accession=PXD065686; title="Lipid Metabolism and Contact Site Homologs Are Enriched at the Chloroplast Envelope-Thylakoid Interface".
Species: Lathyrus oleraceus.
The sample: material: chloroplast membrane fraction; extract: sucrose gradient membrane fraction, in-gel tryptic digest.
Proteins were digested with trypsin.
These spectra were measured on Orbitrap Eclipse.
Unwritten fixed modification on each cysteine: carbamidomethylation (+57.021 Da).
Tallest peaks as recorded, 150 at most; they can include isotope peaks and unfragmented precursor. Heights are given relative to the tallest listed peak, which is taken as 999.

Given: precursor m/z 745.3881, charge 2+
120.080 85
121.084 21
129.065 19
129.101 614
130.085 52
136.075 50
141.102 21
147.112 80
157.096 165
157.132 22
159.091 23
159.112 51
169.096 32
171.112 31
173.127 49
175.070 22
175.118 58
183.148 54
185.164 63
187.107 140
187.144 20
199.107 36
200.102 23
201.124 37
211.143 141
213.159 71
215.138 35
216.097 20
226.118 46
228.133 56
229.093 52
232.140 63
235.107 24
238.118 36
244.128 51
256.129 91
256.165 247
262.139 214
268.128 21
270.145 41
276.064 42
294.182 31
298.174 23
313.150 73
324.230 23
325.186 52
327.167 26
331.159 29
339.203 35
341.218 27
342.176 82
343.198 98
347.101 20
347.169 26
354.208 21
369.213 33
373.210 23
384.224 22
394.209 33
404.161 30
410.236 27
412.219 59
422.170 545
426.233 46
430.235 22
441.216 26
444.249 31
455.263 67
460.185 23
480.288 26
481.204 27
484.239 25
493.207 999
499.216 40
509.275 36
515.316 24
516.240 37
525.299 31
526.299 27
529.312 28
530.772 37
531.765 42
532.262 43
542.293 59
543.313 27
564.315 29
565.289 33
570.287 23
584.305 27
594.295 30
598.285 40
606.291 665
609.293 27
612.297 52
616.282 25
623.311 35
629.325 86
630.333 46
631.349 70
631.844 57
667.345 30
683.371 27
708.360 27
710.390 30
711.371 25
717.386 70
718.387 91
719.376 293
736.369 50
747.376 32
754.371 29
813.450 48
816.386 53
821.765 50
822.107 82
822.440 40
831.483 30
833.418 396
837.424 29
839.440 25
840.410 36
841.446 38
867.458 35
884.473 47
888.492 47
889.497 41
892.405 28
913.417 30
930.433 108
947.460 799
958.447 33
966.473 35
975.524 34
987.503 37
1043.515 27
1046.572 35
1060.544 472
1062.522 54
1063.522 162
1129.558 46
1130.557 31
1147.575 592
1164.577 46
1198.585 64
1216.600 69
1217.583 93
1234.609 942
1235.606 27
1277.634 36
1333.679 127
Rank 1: GVVSSLNNLLACDK (99%)
Chemical formula: C62H108N18O22S; Calculated mass: 1488.7606 Da; Mass error: +0.7 ppm; Intensity explained: 69%; Species: Pisum sativum
Peak annotations: {"129.101": "a2", "130.085": "y1-NH3", "147.112": "y1", "157.096": "b2", "159.112": "int. VS-CO", "169.096": "int. VS-H2O", "173.127": "int. SL-CO", "175.070": "int. SS", "187.107": "int. VS", "201.124": "int. SL", "228.133": "int. LN", "229.093": "int. NN", "244.128": "y2-H2O", "256.165": "b3", "262.139": "y2", "276.064": "int. CD", "325.186": "b4-H2O", "341.218": "int. NLL", "342.176": "int. LNN", "343.198": "b4", "347.101": "int. ACD", "373.210": "int. VVSS", "404.161": "y3-H2O", "412.219": "b5-H2O", "422.170": "y3", "455.263": "int. LNNL", "460.185": "int. LACD", "493.207": "y4", "515.316": "a6", "525.299": "b6-H2O", "530.772": "y9++", "543.313": "b6", "565.289": "y10-H2O++", "606.291": "y5", "609.293": "y11-NH3++", "667.345": "y12++", "708.360": "y13-NH3++", "719.376": "y6", "754.371": "b8-NH3", "816.386": "y7-NH3", "833.418": "y7", "867.458": "b9-NH3", "930.433": "y8-NH3", "947.460": "y8", "1043.515": "y9-NH3", "1060.544": "y9", "1129.558": "y10-H2O", "1130.557": "y10-H2O isotope", "1147.575": "y10", "1216.600": "y11-H2O", "1217.583": "y11-NH3", "1234.609": "y11", "1235.606": "y11 isotope", "1333.679": "y12"}